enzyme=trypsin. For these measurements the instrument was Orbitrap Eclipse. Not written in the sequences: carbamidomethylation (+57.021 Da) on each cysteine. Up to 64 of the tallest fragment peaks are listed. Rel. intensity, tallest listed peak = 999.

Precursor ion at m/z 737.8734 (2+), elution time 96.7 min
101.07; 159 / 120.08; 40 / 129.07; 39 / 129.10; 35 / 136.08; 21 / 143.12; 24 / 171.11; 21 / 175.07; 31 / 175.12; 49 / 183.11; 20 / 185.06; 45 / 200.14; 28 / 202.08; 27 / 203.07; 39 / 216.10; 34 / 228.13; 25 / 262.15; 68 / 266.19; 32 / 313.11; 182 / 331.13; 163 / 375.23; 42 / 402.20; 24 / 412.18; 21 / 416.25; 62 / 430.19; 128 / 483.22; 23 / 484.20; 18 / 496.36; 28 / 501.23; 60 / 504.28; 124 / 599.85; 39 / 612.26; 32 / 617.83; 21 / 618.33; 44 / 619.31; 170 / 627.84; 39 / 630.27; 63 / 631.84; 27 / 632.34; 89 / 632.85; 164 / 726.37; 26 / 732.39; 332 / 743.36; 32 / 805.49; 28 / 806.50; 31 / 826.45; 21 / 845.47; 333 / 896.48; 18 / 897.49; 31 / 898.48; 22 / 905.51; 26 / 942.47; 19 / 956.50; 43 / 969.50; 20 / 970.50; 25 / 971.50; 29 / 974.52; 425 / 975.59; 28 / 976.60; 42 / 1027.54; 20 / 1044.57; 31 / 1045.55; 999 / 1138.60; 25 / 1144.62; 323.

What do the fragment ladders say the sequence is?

From precursor m/z 737.8734 and charge 2+, the neutral mass comes to 1473.732 Da.

Take water plus a proton (19.018) as the start and read the y series from the C-terminus:
y1 175.12: +156.10 = R
y2 262.15: +87.03 = S
y3 375.23: +113.08 = L/I
y4 504.28: +129.05 = E
y5 619.31: +115.03 = a mass that would fit D
y6 732.39: +113.08 = L/I
y7 845.47: +113.08 = L/I
y8 974.52: +129.05 = E
y9 1045.55: +71.03 = A
y10 1144.62: +99.07 = V
The gap from the last y ion to the whole peptide (MH+) is 330.12, which corresponds to a gap of unknown composition

Starting from a proton (1.007), the b series reads from the N-terminus:
b2 203.07: +202.06 = a gap, perhaps A + M, or D + S
b3 331.13: +128.06 = Q
b4 430.19: +99.06 = V
b5 501.23: +71.04 = A
b6 630.27: +129.04 = E
b7 743.36: +113.09 = L/I

Result: (202.06 Da)QVAELL(115.03 Da)ELSR, incomplete where a mass is shown. L = Leu or Ile.

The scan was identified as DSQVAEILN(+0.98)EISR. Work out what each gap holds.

202.06: DS, 202.059 by calculation
115.03: N(+0.98), 115.027 by calculation
Calculated mass 1473.731 Da; observed 1473.732 Da.

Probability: 99%
Interpreted peaks: 1045.55 [y9], 974.52 [y8], 845.47 [y7], 732.39 [y6], 1144.62 [y10], 313.11 [b3-H2O], 619.31 [y5], 331.13 [b3], 101.07 [immonium Q], 430.19 [b4], 504.28 [y4], 262.15 [y2], 630.27 [b6], 501.23 [b5], 175.12 [y1], 185.06 [b2-H2O], 956.50 [y8-H2O], 375.23 [y3], 203.07 [b2], 627.84 [y11-H2O^2+], 216.10 [internal-SQ], 743.36 [b7], 612.26 [b6-H2O], 175.07 [a2], 200.14 [internal-QV-CO], 228.13 [internal-QV], 402.20 [a4], 143.12 [internal-VA-CO], 483.22 [b5-H2O], 412.18 [b4-H2O], 171.11 [internal-VA], 1027.54 [y9-H2O], 484.20 [b5-NH3]